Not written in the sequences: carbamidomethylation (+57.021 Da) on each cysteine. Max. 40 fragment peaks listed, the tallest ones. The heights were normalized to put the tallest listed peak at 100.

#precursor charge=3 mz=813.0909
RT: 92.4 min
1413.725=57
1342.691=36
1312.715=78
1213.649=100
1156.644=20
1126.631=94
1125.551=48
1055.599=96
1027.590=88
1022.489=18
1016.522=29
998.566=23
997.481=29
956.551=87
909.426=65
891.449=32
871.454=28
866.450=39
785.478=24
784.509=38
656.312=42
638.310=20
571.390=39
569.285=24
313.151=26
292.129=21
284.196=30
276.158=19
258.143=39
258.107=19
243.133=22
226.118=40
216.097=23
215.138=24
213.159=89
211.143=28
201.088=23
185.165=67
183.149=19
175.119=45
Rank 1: VGGAFHSPLMQPAKDELQAAIEK
Chance of being right: 0.90
Error: +1.5 ppm | Cleavages seen: 7 of 22 | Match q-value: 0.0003 | Observed mass: 2436.251 Da
Identified fragments: 258.14: y2-H2O+, 276.16: y2+, 569.29: b6+, 638.31: b7-H2O+, 656.31: b7+, 866.45: b9+, 997.48: b10+, 1016.52: y9+, 1125.55: b11+, 1126.63: y10-H2O+, 1312.72: y12+
Probably mixed in: VLAEGEAGDNVGLLLR, 2+, precursor 813.45. Ions: 175.12: y1+, 213.16: b2+, 284.20: b3+, 571.39: y5+, 956.55: y9+, 1027.59: y10+, 1213.65: y12+, 1342.69: y13+, 1413.73: y14+

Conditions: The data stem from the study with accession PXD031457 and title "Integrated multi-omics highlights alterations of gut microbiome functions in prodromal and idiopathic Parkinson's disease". Sample conditions: organism: human gut metagenome; material: feces. The proteins were cleaved with trypsin. Instrument: Q Exactive HF.